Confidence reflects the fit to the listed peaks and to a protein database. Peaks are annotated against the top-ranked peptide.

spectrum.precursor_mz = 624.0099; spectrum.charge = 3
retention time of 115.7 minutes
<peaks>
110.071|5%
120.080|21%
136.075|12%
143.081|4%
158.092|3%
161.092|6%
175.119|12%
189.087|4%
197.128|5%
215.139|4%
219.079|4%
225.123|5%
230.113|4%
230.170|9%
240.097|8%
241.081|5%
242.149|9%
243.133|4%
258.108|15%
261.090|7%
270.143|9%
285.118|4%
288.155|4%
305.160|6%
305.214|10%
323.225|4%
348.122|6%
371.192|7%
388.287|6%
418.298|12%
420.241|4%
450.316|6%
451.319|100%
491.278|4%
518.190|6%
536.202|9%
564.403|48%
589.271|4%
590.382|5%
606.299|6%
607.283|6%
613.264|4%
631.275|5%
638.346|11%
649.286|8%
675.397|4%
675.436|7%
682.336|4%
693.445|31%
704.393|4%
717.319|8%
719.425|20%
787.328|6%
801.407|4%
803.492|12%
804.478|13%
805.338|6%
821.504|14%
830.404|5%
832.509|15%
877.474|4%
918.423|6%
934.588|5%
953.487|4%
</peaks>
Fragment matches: y1 +K[TMTpro] = 451.319, y2 +L = 564.403, y3 +E = 693.445, y4 +Q = 821.504, y5 +L = 934.588, b2 +TS = 189.087, b5 +SME = 536.202, b6 +I = 649.286, y3-H2O = 675.436, y4-H2O = 803.492, y4-NH3 = 804.478, b3-H2O = 258.108, b5-H2O = 518.190, b6-H2O = 631.275, b8-H2O = 805.338, b9-H2O = 918.423, a2 = 161.092, EI-CO internal = 215.139, SM internal = 219.079, EI-H2O internal = 225.123, LQ internal = 242.149, EI internal = 243.133, ME internal = 261.090, ISS-H2O internal = 270.143, ISS internal = 288.155, SME internal = 348.122, LQE internal = 371.192, intact tag = 305.214
Ranked matches:
1. TSSMEISSILQELK[TMTpro] (very strong)
Modified residues: a TMTpro tag on K14
Elemental formula: C74[13C]7H141N17[15N]2O28S
Calculated monoisotopic mass: 1869.0090 Da
Precursor mass error: -0.6 ppm
Explained intensity: 59%
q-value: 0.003
Protein match: Centrosomal protein of 170 kDa (Cep170, Q6A065)
Precursor neutral mass: 1869.008 Da
Order not fixed by the main ion series: T1-S2, S3-E5, S7-I9

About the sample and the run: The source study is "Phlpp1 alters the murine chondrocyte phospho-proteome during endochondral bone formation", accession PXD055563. Organism of origin: Mus musculus. Sample details: material: chondrocytes; extract: total protein (unenriched); fraction: 03. Protease: trypsin. Tandem mass spectra were obtained on Orbitrap Fusion Lumos.